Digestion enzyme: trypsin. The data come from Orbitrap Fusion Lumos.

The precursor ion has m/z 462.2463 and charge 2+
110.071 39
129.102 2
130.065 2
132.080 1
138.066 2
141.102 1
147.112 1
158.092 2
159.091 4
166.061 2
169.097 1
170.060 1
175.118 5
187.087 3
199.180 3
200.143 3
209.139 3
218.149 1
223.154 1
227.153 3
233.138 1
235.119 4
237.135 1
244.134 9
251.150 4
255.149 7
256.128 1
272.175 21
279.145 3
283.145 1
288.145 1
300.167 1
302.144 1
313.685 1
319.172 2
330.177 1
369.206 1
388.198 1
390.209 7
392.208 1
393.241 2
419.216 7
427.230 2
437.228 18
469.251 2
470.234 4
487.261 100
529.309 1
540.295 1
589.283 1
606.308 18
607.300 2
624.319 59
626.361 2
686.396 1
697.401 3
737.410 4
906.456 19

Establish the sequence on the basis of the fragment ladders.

Precursor at m/z 462.2463 and 2+, hence neutral mass 922.478 Da.

y series (read from the C-terminus; start 19.018, water plus a proton):
y1 175.118: +156.100 = R
y3 319.172: +144.054 = a gap that may be G + S (this step gives no order)
y4 390.209: +71.037 = A
y5 487.261: +97.052 = P
y6 624.319: +137.058 = H
y7 737.410: +113.091 = L/I
The gap from the last y ion to the whole peptide (MH+) is 186.08, which corresponds to W

b ladder, starting at 1.007 for a proton, read from the N-terminus:
b2 300.167: +299.160 = a gap that may be L/I + W (this step gives no order)
b3 437.228: +137.061 = H

From these steps alone: WLHPA{144.054}R. L = Leu or Ile.

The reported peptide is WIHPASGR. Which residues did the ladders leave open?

144.054: SG, 144.053 by calculation
Calculated mass 922.477 Da; observed 922.478 Da.

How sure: 99%
Labelled peaks: {"110.071": "immonium H", "141.102": "internal-PA-28", "158.092": "y_1-17", "159.091": "immonium W", "169.097": "internal-PA", "175.118": "y_1", "223.154": "internal-IH-28", "235.119": "internal-HP", "244.134": "y_5^2", "251.150": "internal-IH", "256.128": "internal-PAS", "272.175": "a_2", "300.167": "b_2", "302.144": "y_3-17", "319.172": "y_3", "369.206": "y_7^2", "390.209": "y_4", "419.216": "b_3-18", "437.228": "b_3", "469.251": "y_5-18", "470.234": "y_5-17", "487.261": "y_5", "606.308": "y_6-18", "624.319": "y_6", "737.410": "y_7"}